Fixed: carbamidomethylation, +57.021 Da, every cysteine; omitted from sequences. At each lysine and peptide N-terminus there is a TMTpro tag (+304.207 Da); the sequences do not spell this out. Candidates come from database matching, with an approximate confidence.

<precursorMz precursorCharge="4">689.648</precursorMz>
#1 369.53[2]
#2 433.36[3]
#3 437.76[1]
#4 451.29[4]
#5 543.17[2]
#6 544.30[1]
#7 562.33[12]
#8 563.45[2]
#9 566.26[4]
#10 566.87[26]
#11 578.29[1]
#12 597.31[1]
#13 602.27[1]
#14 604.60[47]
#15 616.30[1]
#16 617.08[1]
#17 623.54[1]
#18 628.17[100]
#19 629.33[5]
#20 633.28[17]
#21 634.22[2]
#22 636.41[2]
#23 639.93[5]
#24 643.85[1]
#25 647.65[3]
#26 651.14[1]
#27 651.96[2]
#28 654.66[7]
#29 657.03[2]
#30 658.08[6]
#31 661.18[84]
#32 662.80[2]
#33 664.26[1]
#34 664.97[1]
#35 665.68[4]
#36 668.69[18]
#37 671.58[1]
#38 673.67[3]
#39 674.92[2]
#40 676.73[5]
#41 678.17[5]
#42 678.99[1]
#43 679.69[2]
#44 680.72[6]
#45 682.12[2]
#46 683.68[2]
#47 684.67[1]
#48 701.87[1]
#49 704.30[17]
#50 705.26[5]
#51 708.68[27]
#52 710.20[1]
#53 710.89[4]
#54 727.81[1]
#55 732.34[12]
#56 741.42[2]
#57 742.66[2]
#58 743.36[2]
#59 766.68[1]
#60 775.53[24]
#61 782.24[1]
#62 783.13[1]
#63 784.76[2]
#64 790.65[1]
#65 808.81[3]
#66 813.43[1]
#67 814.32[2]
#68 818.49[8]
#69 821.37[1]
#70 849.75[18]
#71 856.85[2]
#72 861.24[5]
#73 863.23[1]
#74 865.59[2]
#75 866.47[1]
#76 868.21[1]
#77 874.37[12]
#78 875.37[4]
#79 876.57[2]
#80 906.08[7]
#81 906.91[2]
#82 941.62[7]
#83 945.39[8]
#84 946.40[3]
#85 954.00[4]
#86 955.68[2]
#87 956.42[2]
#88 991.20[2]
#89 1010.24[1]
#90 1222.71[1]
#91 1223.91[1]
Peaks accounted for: y3 +EER (433.36); y4 +E (562.33); y5 +A (633.28); y6 +A (704.30); y7 +A (775.53); y8 +V (874.37); y9 +A (945.39); b12^2 (849.75); b12^3 (566.87); b13^2 +I (906.08); b13^3 (604.60); b14^2 +A (941.62); b15^3 +V (661.18); b17^3 +AA (708.68); b18^3 +A (732.34); b14^3 or b6^2 (628.17); y4 13C (563.45); y5 13C (634.22); y6 13C (705.26); y8 13C (875.37); y9 13C (946.40)
Candidate sequences:
1. KPPARPSAAAAAIAVAAAEEER: very high
Elemental formula: C108[13C]14H205N31[15N]4O36 | Theoretical neutral mass: 2754.5638 Da | Share of listed intensity explained: 72% | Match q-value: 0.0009 | Protein match: U3 small nucleolar RNA-associated protein 18 homolog (UTP18, Q9Y5J1) | Location: 49-70 | Species: Homo sapiens | Neutral mass: 2754.563 Da

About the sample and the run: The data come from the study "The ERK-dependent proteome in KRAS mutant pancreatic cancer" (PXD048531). Sample source (organism): Homo sapiens. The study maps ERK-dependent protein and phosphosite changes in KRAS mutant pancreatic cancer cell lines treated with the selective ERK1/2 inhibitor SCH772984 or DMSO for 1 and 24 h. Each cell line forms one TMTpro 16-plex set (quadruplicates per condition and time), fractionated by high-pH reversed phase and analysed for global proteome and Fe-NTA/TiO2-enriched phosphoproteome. Recorded for this sample: material: cultured cells; health: pancreatic ductal adenocarcinoma (KRAS mutant); extract: total peptides (global proteome); multiplexed conditions: SCH772984 1 uM vs vehicle (DMSO), 1 h and 24 h; fraction: 8. Protein digestion was performed with trypsin. The measurements used Orbitrap Fusion Lumos as the mass spectrometer and CID for fragmentation. Fragment masses are of low resolution, good to about 0.5 m/z.